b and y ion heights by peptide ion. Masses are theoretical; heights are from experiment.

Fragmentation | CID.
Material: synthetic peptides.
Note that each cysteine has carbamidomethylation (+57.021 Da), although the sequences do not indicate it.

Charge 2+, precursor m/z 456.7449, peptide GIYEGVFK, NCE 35
147.1128 10 y1
171.1128 200 b2
294.1812 50 y2
334.1761 60 b3
371.6921 220 y6(2+)
393.2496 10 y3
428.2342 40 y7(2+)
450.2711 110 y4
463.2187 10 b4
579.3137 140 y5
619.3086 40 b6
742.3770 999 y6
766.3770 40 b7

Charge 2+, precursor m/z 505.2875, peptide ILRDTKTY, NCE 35
182.0812 350 y1
227.1754 20 b2
283.1288 300 y2
364.2267 150 b6(2+)
392.2034 20 y6(2+)
411.2238 20 y3
414.7505 909 b7(2+)
448.7455 50 y7(2+)
498.3035 370 b4
512.2715 90 y4
599.3511 60 b5
627.2985 20 y5
727.4461 999 b6
783.3995 50 y6
828.4938 330 b7
896.4836 10 y7

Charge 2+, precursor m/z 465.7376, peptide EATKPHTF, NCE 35
267.1339 749 y2
365.6978 500 y6(2+)
383.1981 999 b7(2+)
401.2163 250 y7(2+)
501.2456 749 y4
629.3406 250 y5
664.3413 250 b6
730.3882 500 y6

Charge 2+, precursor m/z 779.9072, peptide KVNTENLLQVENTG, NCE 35
228.1707 13 b2
291.1299 51 y3
342.2136 13 b3
420.1725 114 y4
443.2613 13 b4
519.2409 228 y5
520.7904 13 b9(2+)
570.3246 38 b10(2+)
572.3038 152 b5
634.8459 89 b11(2+)
647.2995 341 y6
686.3468 228 b6
691.8674 190 b12(2+)
742.3912 999 b13(2+)
760.3835 190 y7
799.4308 253 b7
873.4677 51 y8
912.5149 645 b8
987.5106 89 y9
1040.5735 619 b9
1116.5531 13 y10
1139.6418 683 b10
1217.6008 25 y11
1268.6844 303 b11
1331.6438 25 y12
1382.7274 38 b12

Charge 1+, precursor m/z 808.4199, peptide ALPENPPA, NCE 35
284.1605 340 y3
398.2034 60 y4
525.2667 160 b5
622.3195 160 b6
624.2988 999 y6
719.3723 10 b7

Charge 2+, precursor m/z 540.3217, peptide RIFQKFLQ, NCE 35
260.1605 463 y2
268.1656 29 y4(2+)
270.1924 87 b2
337.2108 43 b5(2+)
407.2289 130 y3
410.7451 246 b6(2+)
417.2609 232 b3
462.2711 29 y7(2+)
467.2871 739 b7(2+)
535.3239 72 y4
545.3195 333 b4
663.3824 58 y5
673.4144 811 b5
810.4509 43 y6
820.4828 666 b6
923.5349 43 y7
933.5669 999 b7